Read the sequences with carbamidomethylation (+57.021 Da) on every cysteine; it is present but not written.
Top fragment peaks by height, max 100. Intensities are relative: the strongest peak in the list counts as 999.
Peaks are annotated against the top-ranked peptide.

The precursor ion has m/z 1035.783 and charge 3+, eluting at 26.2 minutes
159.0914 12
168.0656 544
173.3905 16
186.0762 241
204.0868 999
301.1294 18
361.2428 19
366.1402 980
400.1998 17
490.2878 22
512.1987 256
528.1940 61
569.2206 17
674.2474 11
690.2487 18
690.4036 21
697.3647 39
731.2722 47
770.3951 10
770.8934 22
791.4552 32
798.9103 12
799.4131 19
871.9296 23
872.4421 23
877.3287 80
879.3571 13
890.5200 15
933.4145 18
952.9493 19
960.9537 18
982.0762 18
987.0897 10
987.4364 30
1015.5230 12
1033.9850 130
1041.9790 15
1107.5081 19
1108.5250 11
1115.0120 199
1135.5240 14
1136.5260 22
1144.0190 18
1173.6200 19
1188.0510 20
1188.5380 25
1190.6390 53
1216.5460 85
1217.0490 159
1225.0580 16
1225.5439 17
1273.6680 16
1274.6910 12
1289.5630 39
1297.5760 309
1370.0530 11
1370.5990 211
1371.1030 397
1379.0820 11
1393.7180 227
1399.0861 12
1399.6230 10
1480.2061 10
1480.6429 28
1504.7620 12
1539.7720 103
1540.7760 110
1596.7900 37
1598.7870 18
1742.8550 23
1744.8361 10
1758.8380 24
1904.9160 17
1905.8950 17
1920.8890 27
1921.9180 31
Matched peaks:
* 361.2428 = y(3) +TLK
* 490.2878 = y(4) +E
* 690.4036 = y(6) +SL
* 791.4552 = y(7) +T
* 890.5200 = y(8) +V
* 301.1294 = b(2) +WN
* 400.1998 = b(3) +V
* 168.0656 = HexNAc-2H2O
* 186.0762 = HexNAc-H2O
* 204.0868 = HexNAc
* 366.1402 = HexHexNAc
* 512.1987 = HexHexNAcFuc
* 528.1940 = Hex2HexNAc
* 697.3647 = Y1^2
* 770.3951 = Y1+Fuc^2
* 798.9103 = Y2^2
* 871.9296 = Y2+Fuc^2
* 960.9537 = Y4^2
* 1041.9790 = Y5^2
* 1190.6390 = Y0
* 1393.7180 = Y1
* 1539.7720 = Y1+Fuc
* 1596.7900 = Y2
* 1742.8550 = Y2+Fuc
* 159.0914 = imm(W)
* 799.4131 = Y2^2 iso1
* 1540.7760 = Y1+Fuc iso1
Proposed sequence: WNVTSLETLK with an N-glycan of about 1915 Da, composition not settled (confidence 90%)
Measured neutral mass: 3104.327 Da

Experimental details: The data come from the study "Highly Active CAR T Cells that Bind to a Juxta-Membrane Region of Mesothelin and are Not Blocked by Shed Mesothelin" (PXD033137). Sample species: Homo sapiens. Experimental condition: extract: anti-MSLN affinity-purified shed MSLN, trypsin digest; fraction: fraction 5. The proteins had been digested by trypsin. What were the spectra measured on? Orbitrap Fusion.